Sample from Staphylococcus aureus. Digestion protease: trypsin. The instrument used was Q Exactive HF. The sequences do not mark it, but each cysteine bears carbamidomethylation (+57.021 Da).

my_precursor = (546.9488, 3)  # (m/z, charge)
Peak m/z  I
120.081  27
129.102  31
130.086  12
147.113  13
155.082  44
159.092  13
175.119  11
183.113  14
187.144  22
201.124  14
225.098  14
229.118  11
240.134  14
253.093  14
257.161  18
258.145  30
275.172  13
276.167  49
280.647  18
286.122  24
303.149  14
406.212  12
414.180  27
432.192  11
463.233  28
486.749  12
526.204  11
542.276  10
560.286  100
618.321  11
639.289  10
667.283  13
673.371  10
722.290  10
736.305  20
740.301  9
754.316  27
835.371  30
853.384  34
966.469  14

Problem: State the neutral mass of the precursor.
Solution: By the relation M = (m/z − 1.00728) × 3, M is 1637.825 Da.

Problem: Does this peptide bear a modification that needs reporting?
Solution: Modifications to report: none.

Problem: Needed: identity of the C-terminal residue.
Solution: Lysine, symbol K.

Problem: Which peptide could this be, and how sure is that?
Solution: LDWDHSVIIPGMQK
Confidence in the match: 99%

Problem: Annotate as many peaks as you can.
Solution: {"560.286": "y_5", "155.082": "int(PG)", "853.384": "b_7", "129.102": "y_1-H2O", "835.371": "b_7-H2O", "258.145": "y_2-NH3", "463.233": "y_4", "414.180": "int(PGMQ)", "754.316": "b_6", "286.122": "int(PGM)", "736.305": "b_6-H2O", "257.161": "y_2-H2O", "280.647": "y_5(2+)", "201.124": "a_2", "966.469": "b_8", "253.093": "int(DH)", "225.098": "int(HS)", "147.113": "y_1", "159.092": "immonium W", "275.172": "y_2", "667.283": "b_5", "130.086": "y_1-NH3", "406.212": "y_3", "229.118": "b_2", "526.204": "int(WDHS)", "639.289": "a_5", "673.371": "y_6"}

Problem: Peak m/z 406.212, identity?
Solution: At m/z 406.212 the ion is y_3, which denotes the last 3 residues (MQK), charge 1+.